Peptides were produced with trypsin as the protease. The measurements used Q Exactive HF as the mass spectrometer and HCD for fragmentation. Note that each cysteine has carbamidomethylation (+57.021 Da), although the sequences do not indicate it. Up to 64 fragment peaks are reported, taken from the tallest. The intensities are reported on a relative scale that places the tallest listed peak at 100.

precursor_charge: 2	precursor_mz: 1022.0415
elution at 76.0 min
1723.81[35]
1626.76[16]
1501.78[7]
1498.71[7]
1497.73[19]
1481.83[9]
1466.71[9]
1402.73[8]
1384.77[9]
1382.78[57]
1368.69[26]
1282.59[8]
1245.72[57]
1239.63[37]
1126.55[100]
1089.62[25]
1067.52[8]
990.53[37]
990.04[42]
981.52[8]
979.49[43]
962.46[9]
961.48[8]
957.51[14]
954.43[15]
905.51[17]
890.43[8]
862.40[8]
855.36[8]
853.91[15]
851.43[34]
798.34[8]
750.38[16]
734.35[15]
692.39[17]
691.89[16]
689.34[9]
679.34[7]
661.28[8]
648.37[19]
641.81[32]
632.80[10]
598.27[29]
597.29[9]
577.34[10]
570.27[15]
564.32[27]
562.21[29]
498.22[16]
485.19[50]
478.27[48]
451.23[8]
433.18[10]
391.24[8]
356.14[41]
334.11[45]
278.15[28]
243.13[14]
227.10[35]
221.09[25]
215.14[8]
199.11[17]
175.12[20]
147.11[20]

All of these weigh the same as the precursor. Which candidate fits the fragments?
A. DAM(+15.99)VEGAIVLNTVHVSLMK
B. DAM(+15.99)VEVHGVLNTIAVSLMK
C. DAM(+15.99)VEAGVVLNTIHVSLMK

Choice B (DAM(+15.99)VEVHGVLNTIAVSLMK). b and y ions matched in the spectrum: 10 for A, 22 for B and 10 for C.

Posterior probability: 90%
Ion assignments: 147.11 [y1], 278.15 [y2], 391.24 [y3], 478.27 [y4], 577.34 [y5], 648.37 [y6], 1089.62 [y10], 1245.72 [y12], 1382.78 [y13], 691.89 [y13²⁺], 1481.83 [y14], 334.11 [b3], 433.18 [b4], 562.21 [b5], 661.28 [b6], 798.34 [b7], 855.36 [b8], 954.43 [b9], 1067.52 [b10], 1282.59 [b12], 641.81 [b12²⁺], 1466.71 [b14], 498.22 [b5-CH4SO], 597.29 [b6-CH4SO], 734.35 [b7-CH4SO], 890.43 [b9-CH4SO], 632.80 [b12-H2O²⁺], 689.34 [b13-H2O²⁺], 1402.73 [b14-CH4SO], 692.39 [y13²⁺ M+1]